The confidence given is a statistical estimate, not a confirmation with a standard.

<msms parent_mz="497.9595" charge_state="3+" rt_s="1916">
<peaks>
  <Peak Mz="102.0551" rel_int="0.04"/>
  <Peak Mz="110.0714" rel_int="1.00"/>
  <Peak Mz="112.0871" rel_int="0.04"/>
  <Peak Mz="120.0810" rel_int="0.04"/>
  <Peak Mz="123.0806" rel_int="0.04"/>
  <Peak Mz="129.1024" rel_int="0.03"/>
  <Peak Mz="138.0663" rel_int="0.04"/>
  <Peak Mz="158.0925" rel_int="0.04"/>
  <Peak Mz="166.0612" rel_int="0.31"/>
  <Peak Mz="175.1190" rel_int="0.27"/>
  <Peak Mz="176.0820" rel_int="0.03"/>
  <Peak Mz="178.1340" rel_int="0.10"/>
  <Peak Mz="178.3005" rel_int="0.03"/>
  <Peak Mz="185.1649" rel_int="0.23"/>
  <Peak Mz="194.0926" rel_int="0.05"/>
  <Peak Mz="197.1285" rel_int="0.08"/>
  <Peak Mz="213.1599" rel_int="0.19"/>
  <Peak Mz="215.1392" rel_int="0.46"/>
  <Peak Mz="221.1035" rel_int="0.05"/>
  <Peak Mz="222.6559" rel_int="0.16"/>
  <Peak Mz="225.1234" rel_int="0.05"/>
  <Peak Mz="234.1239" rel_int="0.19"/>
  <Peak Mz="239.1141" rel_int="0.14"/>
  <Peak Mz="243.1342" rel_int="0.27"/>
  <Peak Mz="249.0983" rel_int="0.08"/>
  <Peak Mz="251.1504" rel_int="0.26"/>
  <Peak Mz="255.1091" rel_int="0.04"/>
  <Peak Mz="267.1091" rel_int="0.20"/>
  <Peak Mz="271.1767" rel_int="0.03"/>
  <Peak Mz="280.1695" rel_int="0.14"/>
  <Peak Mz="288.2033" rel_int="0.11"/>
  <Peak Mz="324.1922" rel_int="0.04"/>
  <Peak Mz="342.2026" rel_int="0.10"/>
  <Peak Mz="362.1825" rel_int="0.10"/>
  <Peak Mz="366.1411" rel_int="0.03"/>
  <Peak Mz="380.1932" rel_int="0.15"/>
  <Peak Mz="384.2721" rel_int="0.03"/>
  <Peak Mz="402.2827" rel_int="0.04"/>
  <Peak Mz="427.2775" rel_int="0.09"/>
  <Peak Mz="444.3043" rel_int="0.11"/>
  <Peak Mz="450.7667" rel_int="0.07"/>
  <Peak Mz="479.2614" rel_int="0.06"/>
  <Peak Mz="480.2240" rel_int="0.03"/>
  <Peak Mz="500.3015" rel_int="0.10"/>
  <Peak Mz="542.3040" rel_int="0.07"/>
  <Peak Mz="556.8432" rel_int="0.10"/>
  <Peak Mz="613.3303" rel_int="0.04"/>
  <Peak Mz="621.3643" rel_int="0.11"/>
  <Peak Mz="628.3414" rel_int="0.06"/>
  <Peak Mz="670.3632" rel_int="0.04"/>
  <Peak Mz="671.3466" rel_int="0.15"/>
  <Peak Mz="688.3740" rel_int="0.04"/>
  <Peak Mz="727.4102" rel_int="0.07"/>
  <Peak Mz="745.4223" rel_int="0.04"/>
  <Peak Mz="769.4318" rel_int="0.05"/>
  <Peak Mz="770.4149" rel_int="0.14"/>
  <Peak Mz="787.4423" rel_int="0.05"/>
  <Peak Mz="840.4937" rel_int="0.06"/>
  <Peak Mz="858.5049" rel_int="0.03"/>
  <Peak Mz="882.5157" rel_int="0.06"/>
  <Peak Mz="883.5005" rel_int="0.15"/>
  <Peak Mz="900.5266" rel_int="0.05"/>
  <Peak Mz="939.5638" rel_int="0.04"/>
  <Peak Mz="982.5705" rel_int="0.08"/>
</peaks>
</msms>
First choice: IHEIVLVEDRIR
Assignment confidence: confident
Runners-up: none in contention
Mods: none | Elemental formula: C66H114N20O19 | Theoretical neutral mass: 1490.8569 Da | Bond coverage: 10 of 11 | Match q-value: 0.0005 | Protein: Cryptocyanin (O3P69_003807, A0AAW0UDJ7) | Residues: 310-321 | Organism: Scylla paramamosain
Peaks accounted for:
| m/z | ion |
|---|---|
| 102.0551 | immonium E |
| 110.0714 | immonium H |
| 112.0871 | immonium R-NH3 |
| 158.0925 | y1-NH3 |
| 175.1190 | y1 |
| 185.1649 | int. IV-CO |
| 213.1599 | int. IV |
| 215.1392 | int. EI-CO |
| 222.6559 | y3++ |
| 225.1234 | int. EI-H2O |
| 239.1141 | int. HE-CO |
| 243.1342 | int. EI |
| 249.0983 | int. HE-H2O |
| 251.1504 | b2 |
| 267.1091 | int. HE |
| 271.1767 | y2-NH3 |
| 280.1695 | y4++ |
| 288.2033 | y2 |
| 324.1922 | int. EIV-H2O |
| 342.2026 | int. EIV |
| 362.1825 | b3-H2O |
| 380.1932 | b3 |
| 427.2775 | y3-NH3 |
| 444.3043 | y3 |
| 450.7667 | y7++ |
| 479.2614 | int. HEIV |
| 500.3015 | y8++ |
| 542.3040 | y4-NH3 |
| 556.8432 | y9++ |
| 621.3643 | y10++ |
| 670.3632 | y5-H2O |
| 671.3466 | y5-NH3 |
| 688.3740 | y5 |
| 769.4318 | y6-H2O |
| 770.4149 | y6-NH3 |
| 787.4423 | y6 |
| 882.5157 | y7-H2O |
| 883.5005 | y7-NH3 |
| 900.5266 | y7 |
| 982.5705 | y8-NH3 |

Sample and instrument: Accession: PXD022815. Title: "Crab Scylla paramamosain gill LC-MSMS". Sample source (organism): Scylla paramamosain. The proteins were cleaved with trypsin. Acquisition details: instrument Orbitrap Fusion Lumos, fragmentation HCD.